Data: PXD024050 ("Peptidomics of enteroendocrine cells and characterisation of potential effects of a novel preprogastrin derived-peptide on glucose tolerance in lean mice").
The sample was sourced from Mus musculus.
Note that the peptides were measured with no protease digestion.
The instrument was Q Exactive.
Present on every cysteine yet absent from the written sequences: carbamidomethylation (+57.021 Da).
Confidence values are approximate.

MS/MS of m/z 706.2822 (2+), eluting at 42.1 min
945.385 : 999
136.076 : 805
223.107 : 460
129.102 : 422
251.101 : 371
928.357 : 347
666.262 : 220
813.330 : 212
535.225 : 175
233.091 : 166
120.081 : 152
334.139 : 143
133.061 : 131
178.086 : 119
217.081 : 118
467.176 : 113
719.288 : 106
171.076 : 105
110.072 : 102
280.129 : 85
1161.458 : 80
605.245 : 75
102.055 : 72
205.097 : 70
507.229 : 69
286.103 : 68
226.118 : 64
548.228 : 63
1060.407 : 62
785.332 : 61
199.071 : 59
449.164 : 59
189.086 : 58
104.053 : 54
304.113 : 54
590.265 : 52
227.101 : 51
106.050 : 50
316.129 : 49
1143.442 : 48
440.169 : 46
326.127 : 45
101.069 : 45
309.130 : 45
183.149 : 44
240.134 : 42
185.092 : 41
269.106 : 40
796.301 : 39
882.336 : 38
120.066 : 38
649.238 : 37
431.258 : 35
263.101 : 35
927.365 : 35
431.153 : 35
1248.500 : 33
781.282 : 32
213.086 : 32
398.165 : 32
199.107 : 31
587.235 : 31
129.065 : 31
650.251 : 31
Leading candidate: YSTDPENGHMFN [firm]
Modified residues: none | Elemental formula: C60H82N16O22S | Precursor mass error: -0.8 ppm | Matched intensity: 78% | Species: Mus musculus | Measured neutral mass: 1410.550 Da | Order not fixed by the main ion series: P5-E6, H9-M10
Peak annotations:
945.385 y8
136.076 Imm-Y
223.107 a2
251.101 b2
928.357 y8-NH3
666.262 PENGHM internal
535.225 PENGH internal
233.091 b2-H2O
120.081 Imm-F
334.139 b3-H2O
133.061 y1
217.081 TD internal
467.176 b4
719.288 y6
171.076 ST-H2O internal
110.072 Imm-H
280.129 y2
1161.458 y10
605.245 y5
102.055 Imm-E
286.103 STD-H2O internal
548.228 y4
1060.407 y9
199.071 TD-H2O internal
449.164 b4-H2O
189.086 ST internal
104.053 Imm-M
304.113 STD internal
227.101 PE internal
1143.442 y10-H2O
440.169 NGHM internal
326.127 GHM internal
309.130 NGH internal
185.092 DP-CO internal
269.106 HM internal
263.101 y2-NH3
927.365 y8-H2O
1248.500 y11
213.086 DP internal
398.165 PENG internal
199.107 PE-CO internal